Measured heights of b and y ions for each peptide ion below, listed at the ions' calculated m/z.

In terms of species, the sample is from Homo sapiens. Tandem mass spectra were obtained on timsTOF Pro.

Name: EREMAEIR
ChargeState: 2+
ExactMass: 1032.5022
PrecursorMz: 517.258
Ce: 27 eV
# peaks
288.203 100 y2
488.283 50 y4
546.234 68 b4
619.323 52 y5
746.314 53 b6
748.366 65 y6

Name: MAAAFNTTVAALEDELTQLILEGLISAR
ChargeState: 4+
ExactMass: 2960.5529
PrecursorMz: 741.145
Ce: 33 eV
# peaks
333.188 63 y3
446.272 44 y4
486.298 42 y9²⁺
492.228 22 b5
559.356 54 y5
616.378 38 y6
745.420 72 y7
808.366 23 b8
858.504 46 y8
907.434 100 b9
971.588 25 y9
1049.508 21 b11
1084.672 32 y10

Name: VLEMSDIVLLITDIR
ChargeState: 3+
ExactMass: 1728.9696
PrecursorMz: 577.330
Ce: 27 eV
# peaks
288.203 37 y2
403.230 76 y3
504.278 58 y4
617.362 54 y5
675.302 27 b6
730.446 100 y6
788.386 42 b7
843.530 27 y7
887.454 46 b8
942.598 50 y8
1000.538 81 b9

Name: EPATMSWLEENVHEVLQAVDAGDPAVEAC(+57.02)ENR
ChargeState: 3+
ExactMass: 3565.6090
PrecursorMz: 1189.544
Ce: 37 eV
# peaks
418.204 68 y3
617.260 52 b6
649.272 36 y5
851.378 86 y16²⁺
1045.466 100 b9
1045.473 70 y9
1204.065 96 b22²⁺
1288.551 56 b11
1288.559 64 y12
1403.586 38 y13

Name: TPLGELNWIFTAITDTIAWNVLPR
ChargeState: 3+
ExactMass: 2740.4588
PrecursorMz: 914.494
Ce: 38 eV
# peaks
272.172 51 y2
385.256 100 y3
484.324 22 y4
498.256 37 b5
598.367 55 y5
611.340 35 b6
643.349 5 y11²⁺
725.383 37 b7
784.446 47 y6
855.484 34 y7
911.462 23 b8
916.009 68 y16²⁺
968.568 37 y8
1024.546 59 b9
1069.615 20 y9
1171.615 84 b10
1184.642 34 y10
1285.690 43 y11
1343.699 5 b12
1398.774 13 y12

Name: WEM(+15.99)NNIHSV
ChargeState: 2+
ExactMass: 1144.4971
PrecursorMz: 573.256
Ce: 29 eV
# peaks
316.129 49 b2
342.177 76 y3
463.165 100 b3
569.304 69 y5
577.208 27 b4
683.347 55 y6
830.383 49 y7

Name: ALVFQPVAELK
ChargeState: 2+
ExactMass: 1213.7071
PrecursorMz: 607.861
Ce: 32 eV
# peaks
284.197 51 b3
389.239 36 y3
431.265 41 b4
460.277 100 y4
559.324 41 b5
559.345 40 y5
656.377 49 b6
656.398 80 y6
784.456 33 y7
931.525 62 y8
1030.593 48 y9

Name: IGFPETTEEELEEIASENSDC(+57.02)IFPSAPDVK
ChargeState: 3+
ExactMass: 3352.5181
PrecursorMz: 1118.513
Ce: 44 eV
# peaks
246.181 28 y2
318.181 33 b3
357.195 43 y7²⁺
430.729 26 y8²⁺
458.261 64 y4
529.298 33 y5
544.277 25 b5
567.287 34 y10²⁺
616.330 23 y6
645.324 21 b6
713.383 100 y7
746.372 22 b7
833.375 43 y15²⁺
860.451 46 y8
868.893 26 y16²⁺
875.415 11 b8
973.535 7 y9
1004.457 20 b9
1054.478 23 y19²⁺
1111.020 28 y20²⁺
1133.500 20 b10
1133.566 18 y10
1246.584 40 b11
1248.593 18 y11
1335.625 34 y12
1375.626 7 b12
1504.669 13 b13

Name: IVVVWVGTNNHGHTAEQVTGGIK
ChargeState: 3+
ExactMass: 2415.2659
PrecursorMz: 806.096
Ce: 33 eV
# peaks
213.160 29 b2
312.228 65 b3
374.240 30 y4
411.297 100 b4
475.287 28 y5
574.356 25 y6
597.376 36 b5
599.315 33 y12²⁺
667.844 26 y13²⁺
696.444 41 b6
702.414 43 y7
707.373 23 b13²⁺
781.887 35 y15²⁺
831.457 32 y8
832.411 29 y16²⁺
854.513 32 b8
860.922 86 y17²⁺
902.494 3 y9
910.456 49 y18²⁺
968.556 26 b9
1003.496 68 y19²⁺
1053.030 46 y20²⁺
1102.564 20 y21²⁺
1197.622 29 y12

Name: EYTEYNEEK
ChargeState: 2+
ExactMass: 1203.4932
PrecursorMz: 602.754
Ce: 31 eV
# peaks
276.155 100 y2
293.113 49 b2
394.161 37 b3
405.198 37 y3
519.241 63 y4
682.304 60 y5
811.347 62 y6
912.395 23 y7